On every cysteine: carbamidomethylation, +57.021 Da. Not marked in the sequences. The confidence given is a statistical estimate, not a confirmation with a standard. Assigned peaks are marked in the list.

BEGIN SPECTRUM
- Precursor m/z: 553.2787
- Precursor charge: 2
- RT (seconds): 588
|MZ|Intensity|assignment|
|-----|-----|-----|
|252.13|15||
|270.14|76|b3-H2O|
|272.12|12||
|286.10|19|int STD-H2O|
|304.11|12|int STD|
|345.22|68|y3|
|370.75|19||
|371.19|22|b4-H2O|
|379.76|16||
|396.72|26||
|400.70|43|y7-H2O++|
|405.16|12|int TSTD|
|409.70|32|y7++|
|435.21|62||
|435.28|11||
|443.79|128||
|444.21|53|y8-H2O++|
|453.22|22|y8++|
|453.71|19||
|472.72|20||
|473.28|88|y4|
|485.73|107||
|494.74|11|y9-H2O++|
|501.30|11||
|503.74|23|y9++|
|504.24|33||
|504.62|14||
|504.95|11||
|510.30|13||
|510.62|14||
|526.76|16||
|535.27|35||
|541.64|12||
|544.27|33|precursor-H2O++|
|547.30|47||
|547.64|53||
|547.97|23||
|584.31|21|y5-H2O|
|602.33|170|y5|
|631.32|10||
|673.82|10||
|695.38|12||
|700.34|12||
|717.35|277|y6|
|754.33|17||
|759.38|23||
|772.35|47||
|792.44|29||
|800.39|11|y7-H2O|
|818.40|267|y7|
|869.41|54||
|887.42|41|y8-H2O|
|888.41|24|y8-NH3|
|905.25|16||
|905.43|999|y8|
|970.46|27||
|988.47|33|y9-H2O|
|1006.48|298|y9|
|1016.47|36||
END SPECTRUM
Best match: VTSTDEQLGR - 0.99
PTMs: none; Molecular formula: C44H76N14O19; Calculated mass: 1104.5411 Da; Precursor mass error: +1.6 ppm; Share of listed intensity explained: 72%; Bond coverage: 7 of 9; Protein's organism: Myxococcus xanthus; Neutral mass: 1104.543 Da; Stretches of unproven order: L8-R10

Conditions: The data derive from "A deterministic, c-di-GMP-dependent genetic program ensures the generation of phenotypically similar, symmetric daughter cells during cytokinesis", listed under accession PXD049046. In terms of species, the sample is from Myxococcus xanthus. Cells with biotin 100 µM and cephalexin 35 µg/ml for 4 h; RIPA lysis, streptavidin bead enrichment, on-bead trypsin digest, C18 desalting; nanoLC C18 40 min gradient, Orbitrap Exploris 480, data-dependent acquisition. Sample conditions: material: cells; treatment: biotin 100 µM and cephalexin 35 µg/ml; time: 4 h; medium: 1% CTT liquid medium; extract: streptavidin enrichment of biotinylated proteins, on-bead tryptic digest. Protein digestion was performed with trypsin. The fragmentation method was HCD, and the measurements were made on Orbitrap Exploris 480.